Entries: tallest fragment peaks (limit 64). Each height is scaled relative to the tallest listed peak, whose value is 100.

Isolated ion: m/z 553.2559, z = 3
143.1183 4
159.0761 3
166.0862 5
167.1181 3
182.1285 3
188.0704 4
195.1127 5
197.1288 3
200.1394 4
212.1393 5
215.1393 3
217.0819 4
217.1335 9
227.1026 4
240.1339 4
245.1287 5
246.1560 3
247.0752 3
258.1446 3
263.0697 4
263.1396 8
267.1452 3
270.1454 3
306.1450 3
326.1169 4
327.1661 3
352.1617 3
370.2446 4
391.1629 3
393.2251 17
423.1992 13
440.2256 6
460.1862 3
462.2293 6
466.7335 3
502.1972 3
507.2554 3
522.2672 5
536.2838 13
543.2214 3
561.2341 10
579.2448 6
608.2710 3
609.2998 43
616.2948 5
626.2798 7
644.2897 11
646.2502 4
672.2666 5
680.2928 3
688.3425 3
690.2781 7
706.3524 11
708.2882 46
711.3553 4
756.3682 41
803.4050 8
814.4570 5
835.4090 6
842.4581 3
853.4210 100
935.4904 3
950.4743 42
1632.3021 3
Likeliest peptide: KM[Oxidation]DSTEPPFSEARF
Confidence: firm, 99%
Modifications: oxidation on M2
Molecular formula: C72H108N18O25S
Calculated monoisotopic mass: 1656.7454 Da
Error: +0.3 ppm
Bonds covered: 9 of 13
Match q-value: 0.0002
Source protein: Elongation factor 1-alpha (eef-1A.1, P53013)
Peptide ends: one end was not made by the enzyme
Identified fragments: y(1) 166.0862 | y(3) 393.2251 | y(4) 522.2672 | y(5) 609.2998 | y(6) 756.3682 | y(7) 853.4210 | y(8) 950.4743 | b(3) 391.1629 | b(5) 579.2448 | b(6) 708.2882 | y(7)-H2O 835.4090 | y(8)-H2O(2+) 466.7335 | b(2)-CH4SO 212.1393 | b(3)-CH4SO 327.1661 | b(4)-H2O 460.1862 | b(5)-H2O 561.2341 | b(6)-CH4SO 644.2897 | b(6)-H2O 690.2781 | a(6) 680.2928 | internal PP-CO 167.1181 | internal PP 195.1127 | internal SE 217.0819 | internal PF-CO 217.1335 | internal EP 227.1026 | internal PF 245.1287 | internal M[Oxidation]D 263.0697 | internal PFSEAR 688.3425

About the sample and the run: The sample analysed here came from Caenorhabditis elegans. Sample conditions: strain: syp-4::ha(ie29); gfp::cosa-1(meIs8); genotype: HA-tagged SYP-4, GFP-tagged COSA-1; material: meiotic nuclei from germline; time: young adult (48 hours after L1); medium: peptone-enriched nematode growth medium with E. coli OP50; treatment: bait: anti-HA antibody (SYP-4::HA); extract: anti-HA immunoprecipitation, in-gel digestion. The digesting enzyme was chymotrypsin.